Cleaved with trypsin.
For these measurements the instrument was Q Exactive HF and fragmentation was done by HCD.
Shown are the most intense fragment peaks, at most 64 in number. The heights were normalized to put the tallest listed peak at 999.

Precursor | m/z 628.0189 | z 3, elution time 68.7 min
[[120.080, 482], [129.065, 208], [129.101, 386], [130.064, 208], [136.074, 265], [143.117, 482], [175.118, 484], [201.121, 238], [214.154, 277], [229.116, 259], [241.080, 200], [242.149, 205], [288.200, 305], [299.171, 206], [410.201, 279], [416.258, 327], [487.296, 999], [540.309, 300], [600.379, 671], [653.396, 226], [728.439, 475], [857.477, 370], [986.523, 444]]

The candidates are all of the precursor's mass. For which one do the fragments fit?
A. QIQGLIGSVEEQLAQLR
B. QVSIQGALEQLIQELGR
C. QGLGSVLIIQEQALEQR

Answer: A

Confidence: confident, 99%
Peak assignments:
487.296 → y4
600.379 → y5
175.118 → y1
728.439 → y6
986.523 → y8
857.477 → y7
416.258 → y3
288.200 → y2
540.309 → b5
410.201 → b4-NH3
214.154 → a2
229.116 → VE internal
201.121 → VE-CO internal
653.396 → b6
299.171 → IQG internal
242.149 → b2